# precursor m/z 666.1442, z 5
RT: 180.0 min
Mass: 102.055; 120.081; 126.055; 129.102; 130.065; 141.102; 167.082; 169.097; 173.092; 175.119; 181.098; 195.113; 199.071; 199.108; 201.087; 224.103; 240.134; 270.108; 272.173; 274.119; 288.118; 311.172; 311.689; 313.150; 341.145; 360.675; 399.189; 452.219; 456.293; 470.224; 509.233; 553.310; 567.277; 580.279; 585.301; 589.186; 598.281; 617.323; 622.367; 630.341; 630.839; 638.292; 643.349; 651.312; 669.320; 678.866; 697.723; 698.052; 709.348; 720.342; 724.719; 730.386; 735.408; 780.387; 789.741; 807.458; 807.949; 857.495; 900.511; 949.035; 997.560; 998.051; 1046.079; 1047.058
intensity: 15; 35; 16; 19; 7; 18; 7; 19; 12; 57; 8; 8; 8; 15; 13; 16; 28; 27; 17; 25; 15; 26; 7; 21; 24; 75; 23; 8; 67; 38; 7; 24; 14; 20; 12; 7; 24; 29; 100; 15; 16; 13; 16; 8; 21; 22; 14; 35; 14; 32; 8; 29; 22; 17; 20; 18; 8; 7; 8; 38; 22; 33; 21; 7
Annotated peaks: 622.367 [y6-H3PO4], 360.675 [y6^2], 456.293 [y4], 175.119 [y1], 949.035 [y18-H3PO4^2], 470.224 [int. PTAEA], 720.342 [y6], 730.386 [y20^3], 240.134 [int. AAP], 270.108 [b3-H2O], 311.172 [int. AAPA], 598.281 [b7], 341.145 [b4-H2O], 399.189 [int. PTAE], 997.560 [y19-H3PO4^2], 1046.079 [y20-H3PO4^2], 669.320 [b8], 169.097 [int. AP], 807.458 [y15-H3PO4^2], 141.102 [int. AP-CO], 102.055 [a1], 288.118 [b3], 199.108 [int. PT], 567.277 [int. PTAEAP], 201.087 [int. AE], 173.092 [int. TA], 195.113 [int. PP], 199.071 [b2-H2O], 181.098 [int. PT-H2O], 651.312 [b8-H2O], 900.511 [y17-H3PO4^2], 311.689 [y6-H3PO4^2], 509.233 [b6-H2O]
Best hit: ESAAPAAAPTAEAPPPSVVTRPEPQALPS(ph)PAIR
Conf.: 90%
Mods: phosphorylation on S29; Chemical formula: C143H233N40O49P; Calculated mass: 3325.6708 Da; Precursor mass error: +4.2 ppm; Bonds covered: 7 of 32; Source protein: Probable ATP-dependent RNA helicase DDX17 (DDX17, Q92841); Taxon: Homo sapiens; Neutral mass: 3325.685 Da; Stretches of unproven order: E1-A3, A4-A7, P9-A13, P14-L27, P28-S29, P30-I32

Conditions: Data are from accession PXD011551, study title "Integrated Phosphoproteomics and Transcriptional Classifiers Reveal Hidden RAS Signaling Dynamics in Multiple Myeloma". Species of origin: Homo sapiens. Sample details: health: multiple myeloma; strain: MM.1S; extract: phosphopeptide enrichment (Fe3+-IMAC). Enzyme used for proteolysis: trypsin. Recorded with HCD fragmentation (instrument: Q Exactive Plus).